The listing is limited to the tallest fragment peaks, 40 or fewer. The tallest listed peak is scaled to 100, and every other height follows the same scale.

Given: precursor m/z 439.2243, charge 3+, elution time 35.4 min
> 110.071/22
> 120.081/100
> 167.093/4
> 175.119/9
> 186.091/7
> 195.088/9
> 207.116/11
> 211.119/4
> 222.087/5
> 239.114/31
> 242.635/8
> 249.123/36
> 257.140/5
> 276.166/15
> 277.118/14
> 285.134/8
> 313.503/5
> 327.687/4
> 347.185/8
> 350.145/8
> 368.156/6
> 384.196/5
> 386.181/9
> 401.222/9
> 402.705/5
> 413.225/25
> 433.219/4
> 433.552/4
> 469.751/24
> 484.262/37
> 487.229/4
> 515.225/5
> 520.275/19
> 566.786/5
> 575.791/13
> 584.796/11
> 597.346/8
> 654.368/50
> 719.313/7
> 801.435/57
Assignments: y(1) at 175.119 | y(2) at 276.166 | y(3) at 413.225 | y(3)(2+) at 207.116 | y(4) at 484.262 | y(4)(2+) at 242.635 | y(5) at 597.346 | y(6) at 654.368 | y(6)(2+) at 327.687 | y(7) at 801.435 | y(7)(2+) at 401.222 | y(8)(2+) at 469.751 | y(8)(3+) at 313.503 | y(9)(2+) at 520.275 | y(9)(3+) at 347.185 | y(10)(2+) at 584.796 | b(2) at 277.118 | b(4) at 515.225 | b(6) at 719.313 | y(10)-H2O(2+) at 575.791 | a(2) at 249.123 | a(4) at 487.229 | precursor-H2O(3+) at 433.219 | int. TH-CO at 211.119 | int. TH at 239.114 | int. HF-CO at 257.140 | int. HF at 285.134 | int. ETH-H2O at 350.145 | int. ETH at 368.156 | int. THF at 386.181 | imm(H) at 110.071 | imm(F) at 120.081 | precursor-H2O(3+) iso1 at 433.552
Likeliest peptide: FETHFGIAHTR - almost certain, 99%
PTMs: none
Elemental formula: C60H86N18O16
Theoretical neutral mass: 1314.6469 Da
Mass error: +3.2 ppm
Share of listed intensity explained: 93%
Backbone bonds with an ion: 10 of 10
Protein: Glutamine--fructose-6-phosphate aminotransferase [isomerizing] 2 (GFPT2, O94808)
Species: Homo sapiens
Precursor neutral mass: 1314.651 Da
Order not fixed by the main ion series: none

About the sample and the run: The origin of the sample is Homo sapiens. Peptide fragmentation: HCD.